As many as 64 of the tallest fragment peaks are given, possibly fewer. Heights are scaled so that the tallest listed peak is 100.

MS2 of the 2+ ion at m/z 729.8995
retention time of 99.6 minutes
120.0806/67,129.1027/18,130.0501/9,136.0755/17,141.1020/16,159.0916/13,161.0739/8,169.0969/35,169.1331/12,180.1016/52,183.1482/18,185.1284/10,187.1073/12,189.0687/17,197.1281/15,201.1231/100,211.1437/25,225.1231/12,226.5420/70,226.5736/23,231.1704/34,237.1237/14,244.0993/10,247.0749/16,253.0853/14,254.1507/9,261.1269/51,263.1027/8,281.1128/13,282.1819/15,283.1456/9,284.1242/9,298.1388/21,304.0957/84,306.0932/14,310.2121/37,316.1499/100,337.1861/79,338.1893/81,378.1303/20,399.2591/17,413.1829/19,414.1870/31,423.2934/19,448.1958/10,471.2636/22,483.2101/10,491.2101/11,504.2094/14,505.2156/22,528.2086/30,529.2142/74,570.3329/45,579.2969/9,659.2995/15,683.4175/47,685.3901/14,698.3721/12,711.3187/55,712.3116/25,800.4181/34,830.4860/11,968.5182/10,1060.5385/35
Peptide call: IM(+15.99)PIVIFDDPAIV
Probability correct: 50%
Also possible: IM(+15.99)PIVIFDDPALV, 50%
Measured neutral mass: 1457.784 Da
Fragment annotation under the best match: [(120.0806, "imm F"), (261.1269, "b(2)"), (683.4175, "b(6)"), (570.3329, "b(5)"), (1060.5385, "b(9)"), (231.1704, "y(2)"), (471.2636, "b(4)"), (399.2591, "y(4)"), (197.1281, "b(2)-CH4SO"), (830.4860, "b(7)")]

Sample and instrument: Biological source: Fervidobacterium pennivorans DSM 9078. Conditions of this sample: strain: DSM 9078; genome: CP003260. The peptides result from digestion with trypsin. Instrument for these spectra: Orbitrap Exploris 480.